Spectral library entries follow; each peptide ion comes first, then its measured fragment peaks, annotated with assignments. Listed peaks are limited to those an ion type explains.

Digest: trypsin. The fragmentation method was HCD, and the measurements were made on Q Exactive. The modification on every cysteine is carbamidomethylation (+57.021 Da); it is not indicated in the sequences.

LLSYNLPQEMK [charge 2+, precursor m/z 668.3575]
-----
632.308  100 [y5]
199.181  92 [a2]
1109.532  67 [y9]
227.176  41 [b2]
859.435  27 [y7]
228.135  27 [int NL]
355.162  21 [int PQE]
745.394  18 [y6]
223.108  18 [int SY-CO]
1022.498  18 [y8]
136.076  16 [imm. Y]
365.148  13 [int SYN]
147.113  12 [y1]
129.103  11 [y1-H2O]
314.208  10 [b3]
101.071  9 [imm. Q]
325.187  9 [int NLP]
486.206  8 [int PQEM]
296.196  8 [b3-H2O]
201.124  8 [int LS]
130.087  8 [y1-NH3]
407.194  8 [y3]
226.119  7 [int PQ]
478.230  7 [int LSYN]
453.245  7 [int NLPQ]
278.154  6 [y2]
200.140  6 [int NL-CO]
614.299  6 [y5-H2O]
251.103  5 [int SY]
278.115  5 [int YN]
1222.621  5 [y10]
183.114  5 [int LS-H2O]
-----
Estimated probability: 0.90